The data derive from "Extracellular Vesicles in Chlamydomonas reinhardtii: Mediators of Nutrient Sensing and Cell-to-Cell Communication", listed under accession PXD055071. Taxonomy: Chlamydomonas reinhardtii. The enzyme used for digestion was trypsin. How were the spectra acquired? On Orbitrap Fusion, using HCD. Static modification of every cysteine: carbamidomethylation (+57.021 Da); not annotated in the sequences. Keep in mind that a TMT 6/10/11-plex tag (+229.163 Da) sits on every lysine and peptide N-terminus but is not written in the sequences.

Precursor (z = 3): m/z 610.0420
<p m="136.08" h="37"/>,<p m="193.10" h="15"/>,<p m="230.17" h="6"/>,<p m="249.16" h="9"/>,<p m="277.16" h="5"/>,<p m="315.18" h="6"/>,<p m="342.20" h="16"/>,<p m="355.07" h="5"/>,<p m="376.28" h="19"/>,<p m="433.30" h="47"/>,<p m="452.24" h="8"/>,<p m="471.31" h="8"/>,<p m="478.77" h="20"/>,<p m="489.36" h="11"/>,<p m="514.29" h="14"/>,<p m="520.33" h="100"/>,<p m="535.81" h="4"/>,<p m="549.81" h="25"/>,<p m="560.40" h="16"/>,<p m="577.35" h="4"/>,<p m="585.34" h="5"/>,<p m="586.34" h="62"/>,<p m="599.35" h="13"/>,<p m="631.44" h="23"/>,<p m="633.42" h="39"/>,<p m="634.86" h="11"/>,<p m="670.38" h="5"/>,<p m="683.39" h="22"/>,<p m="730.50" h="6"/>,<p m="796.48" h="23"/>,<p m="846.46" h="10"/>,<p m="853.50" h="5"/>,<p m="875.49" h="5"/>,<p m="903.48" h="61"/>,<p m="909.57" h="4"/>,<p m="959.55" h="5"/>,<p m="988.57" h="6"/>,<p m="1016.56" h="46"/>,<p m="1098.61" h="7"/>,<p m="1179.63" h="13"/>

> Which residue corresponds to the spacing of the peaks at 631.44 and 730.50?
They sit 99.06 apart, and that matches valine (V) (residue mass 99.07).

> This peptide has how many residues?
A total of 13 residues.

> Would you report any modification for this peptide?
No modification to report.

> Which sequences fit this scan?
RQDVLDAAVAALK
Probability correct: 0.99

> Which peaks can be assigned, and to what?
230.17 cleaved tag, 315.18 b3(2+), 376.28 y1, 478.77 b6(2+), 489.36 y2, 514.29 b7(2+), 549.81 b8(2+), 560.40 y3, 599.35 b9(2+), 631.44 y4, 634.86 b10(2+), 670.38 b11(2+), 730.50 y5, 1098.61 b8

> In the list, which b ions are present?
b3, b6, b7, b8, b9, b10 and b11.